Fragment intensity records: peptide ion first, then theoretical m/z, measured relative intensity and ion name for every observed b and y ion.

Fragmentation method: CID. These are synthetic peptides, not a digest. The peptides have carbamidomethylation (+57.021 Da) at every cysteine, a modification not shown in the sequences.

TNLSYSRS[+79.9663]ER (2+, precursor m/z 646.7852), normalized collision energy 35
216.098	16	b2
304.162	100	y2
329.182	13	b3
411.709	4	b7²⁺
416.214	10	b4
439.182	4	y6²⁺
471.160	14	y3
482.698	23	y7²⁺
495.208	8	b8²⁺
539.240	68	y8²⁺
559.729	9	b9²⁺
579.277	11	b5
596.261	11	y9²⁺
627.261	32	y4
666.309	3	b6
714.293	36	y5
822.410	15	b7
877.356	28	y6
964.388	31	y7
989.409	36	b8
1077.472	4	y8
1118.451	18	b9

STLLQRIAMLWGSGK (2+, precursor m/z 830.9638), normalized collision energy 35
291.166	6	y3
302.171	1	b3
348.188	29	y4
389.699	3	y7²⁺
406.753	1	b7²⁺
415.255	2	b4
481.760	2	y9²⁺
507.792	2	b9²⁺
534.267	51	y5
543.314	3	b5
564.334	3	b10²⁺
623.840	7	y11²⁺
647.351	34	y6
657.374	7	b11²⁺
680.382	11	y12²⁺
685.884	9	b12²⁺
699.415	31	b6
729.400	4	b13²⁺
736.924	6	y13²⁺
757.911	12	b14²⁺
778.392	35	y7
787.448	9	y14²⁺
812.499	68	b7
849.429	17	y8
883.536	42	b8
962.513	21	y9
1014.576	47	b9
1118.614	10	y10
1127.661	100	b10
1246.672	10	y11
1313.740	75	b11
1359.757	5	y12
1370.761	18	b12
1457.793	18	b13
1514.815	13	b14

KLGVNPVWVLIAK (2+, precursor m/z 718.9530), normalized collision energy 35
218.150	10	y2
242.186	3	b2
299.208	2	b3
331.234	11	y3
354.724	1	b7²⁺
398.276	19	b4
444.318	19	y4
447.763	17	b8²⁺
463.297	3	y8²⁺
497.298	13	b9²⁺
512.319	17	b5
520.319	2	y9²⁺
543.386	12	y5
553.840	22	b10²⁺
569.853	2	y10²⁺
598.364	1	y11²⁺
609.372	3	b6
610.382	9	b11²⁺
645.900	6	b12²⁺
654.906	31	y12²⁺
708.440	17	b7
729.466	10	y6
828.534	5	y7
894.520	14	b8
925.587	100	y8
993.588	33	b9
1039.630	72	y9
1106.672	53	b10
1138.698	8	y10
1195.720	67	y11
1219.756	62	b11
1290.793	28	b12
1308.804	41	y12

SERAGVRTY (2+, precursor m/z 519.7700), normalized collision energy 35
182.081	23	y1
217.082	12	b2
222.614	2	b4²⁺
251.124	2	b5²⁺
283.129	19	y2
373.183	19	b3
378.709	37	b7²⁺
411.733	100	y7²⁺
429.233	28	b8²⁺
439.230	31	y3
444.220	9	b4
476.254	12	y8²⁺
501.242	32	b5
538.298	8	y4
595.320	21	y5
600.310	39	b6
666.357	36	y6
822.458	7	y7
857.459	3	b8

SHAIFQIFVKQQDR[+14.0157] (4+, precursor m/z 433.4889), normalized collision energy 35
189.135	3	y1
205.113	2	b4²⁺
263.152	1	y6³⁺
278.648	3	b5²⁺
312.175	14	y7³⁺
342.677	19	b6²⁺
344.690	3	y5²⁺
349.870	9	y8³⁺
391.226	8	b10³⁺
392.556	4	y9³⁺
394.225	18	y6²⁺
399.219	33	b7²⁺
409.219	5	b4
467.759	100	y7²⁺
472.753	6	b8²⁺
524.301	45	y8²⁺
548.639	1	y13³⁺
556.288	6	b5
588.330	3	y9²⁺
650.364	1	b11²⁺
684.346	14	b6
797.430	3	b7

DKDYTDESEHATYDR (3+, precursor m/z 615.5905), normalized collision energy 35
175.119	2	y1
227.108	2	y3²⁺
244.129	4	b2
359.156	6	b3
381.680	10	y6²⁺
446.201	1	y7²⁺
453.209	4	y3
489.717	9	y8²⁺
522.219	4	b4
554.257	36	y4
623.267	1	b5
625.294	17	y5
646.257	5	b11²⁺
662.276	14	y11²⁺
696.781	1	b12²⁺
738.294	8	b6
743.808	43	y12²⁺
762.353	8	y6
778.313	2	b13²⁺
801.321	100	y13²⁺
835.826	15	b14²⁺
867.337	2	b7
891.396	2	y7
978.428	4	y8
1083.411	4	b9
1222.497	1	y10

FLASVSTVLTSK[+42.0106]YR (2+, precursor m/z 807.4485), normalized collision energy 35
261.160	4	b2
332.197	3	b3
338.182	27	y2
419.229	3	b4
454.764	2	y7²⁺
508.288	52	y3
518.297	12	b5
595.320	85	y4
605.329	4	b6
677.372	3	y12²⁺
696.367	88	y5
706.377	5	b7
733.914	2	y13²⁺
908.520	32	y7
918.529	13	b9
1009.568	27	y8
1019.577	16	b10
1096.600	100	y9
1106.609	6	b11
1195.668	12	y10
1276.715	10	b12
1282.700	13	y11
1353.737	8	y12
1439.778	9	b13